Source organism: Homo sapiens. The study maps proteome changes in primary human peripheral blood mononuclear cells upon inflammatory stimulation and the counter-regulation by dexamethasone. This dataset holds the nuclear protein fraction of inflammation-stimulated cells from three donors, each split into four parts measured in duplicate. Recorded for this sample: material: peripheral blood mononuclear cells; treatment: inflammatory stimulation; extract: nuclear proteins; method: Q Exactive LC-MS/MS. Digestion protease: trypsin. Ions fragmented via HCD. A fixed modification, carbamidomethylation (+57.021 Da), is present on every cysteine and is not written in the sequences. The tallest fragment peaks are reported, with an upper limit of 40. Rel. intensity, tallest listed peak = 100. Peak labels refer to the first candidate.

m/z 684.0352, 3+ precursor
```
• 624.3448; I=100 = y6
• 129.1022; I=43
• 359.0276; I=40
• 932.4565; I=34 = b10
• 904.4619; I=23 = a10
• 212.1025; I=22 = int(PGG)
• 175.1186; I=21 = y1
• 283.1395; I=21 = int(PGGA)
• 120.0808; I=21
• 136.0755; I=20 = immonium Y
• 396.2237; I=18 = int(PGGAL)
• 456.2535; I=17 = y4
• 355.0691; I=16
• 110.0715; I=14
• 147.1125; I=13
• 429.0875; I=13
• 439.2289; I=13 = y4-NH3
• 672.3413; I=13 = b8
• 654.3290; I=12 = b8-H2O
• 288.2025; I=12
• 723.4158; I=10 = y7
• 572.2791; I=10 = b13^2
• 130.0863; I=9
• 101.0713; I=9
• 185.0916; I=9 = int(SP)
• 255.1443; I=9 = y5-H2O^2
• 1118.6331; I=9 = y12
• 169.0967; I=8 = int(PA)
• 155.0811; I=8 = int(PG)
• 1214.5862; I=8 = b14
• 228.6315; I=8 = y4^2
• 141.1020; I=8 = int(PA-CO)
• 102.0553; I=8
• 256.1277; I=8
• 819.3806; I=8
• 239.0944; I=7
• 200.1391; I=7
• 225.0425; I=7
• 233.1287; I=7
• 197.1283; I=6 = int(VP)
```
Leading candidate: RGGGSLGSPYPGGALVPAPPSR
Conf.: 0.90
Modifications: none; Chemical formula: C90H144N28O27; Mass error: +4.0 ppm; Intensity explained: 63%; Backbone bonds with an ion: 8 of 21; Source protein: T-box transcription factor TBX21 (TBX21, Q9UL17); Position in protein: 49-70; Organism: Homo sapiens; Observed mass: 2049.084 Da